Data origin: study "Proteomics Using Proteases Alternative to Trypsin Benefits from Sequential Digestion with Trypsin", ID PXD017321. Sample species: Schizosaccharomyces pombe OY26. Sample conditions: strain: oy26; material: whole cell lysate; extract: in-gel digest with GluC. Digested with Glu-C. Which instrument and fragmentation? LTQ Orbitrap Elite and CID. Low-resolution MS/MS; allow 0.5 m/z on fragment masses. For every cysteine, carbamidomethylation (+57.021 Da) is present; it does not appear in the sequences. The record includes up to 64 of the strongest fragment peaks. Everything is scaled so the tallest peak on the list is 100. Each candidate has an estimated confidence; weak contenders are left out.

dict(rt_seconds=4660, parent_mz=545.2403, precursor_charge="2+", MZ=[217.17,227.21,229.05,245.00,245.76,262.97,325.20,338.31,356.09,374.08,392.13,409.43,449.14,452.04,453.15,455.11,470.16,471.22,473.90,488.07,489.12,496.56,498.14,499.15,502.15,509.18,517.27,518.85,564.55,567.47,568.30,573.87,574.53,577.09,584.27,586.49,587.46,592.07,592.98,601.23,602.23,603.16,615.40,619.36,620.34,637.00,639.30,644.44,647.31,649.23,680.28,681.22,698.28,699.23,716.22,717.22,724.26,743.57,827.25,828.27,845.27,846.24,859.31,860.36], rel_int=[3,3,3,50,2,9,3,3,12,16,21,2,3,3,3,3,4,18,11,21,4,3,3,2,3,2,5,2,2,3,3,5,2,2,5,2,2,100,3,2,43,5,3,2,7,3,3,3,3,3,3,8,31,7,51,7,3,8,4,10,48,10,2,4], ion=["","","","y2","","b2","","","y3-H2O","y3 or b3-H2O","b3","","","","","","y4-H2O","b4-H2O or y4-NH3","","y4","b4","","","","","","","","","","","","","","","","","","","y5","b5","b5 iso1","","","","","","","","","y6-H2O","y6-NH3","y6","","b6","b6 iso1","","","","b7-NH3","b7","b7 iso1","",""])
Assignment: FDEPINEPE - 99%
Modifications: none
Calculated mass: 1088.4662 Da
Mass error: -0.2 ppm
Share of listed intensity explained: 60%
Bonds covered: 6 of 8
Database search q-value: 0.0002
Protein match: Calnexin homolog (cal1, P36581)
Observed mass: 1088.466 Da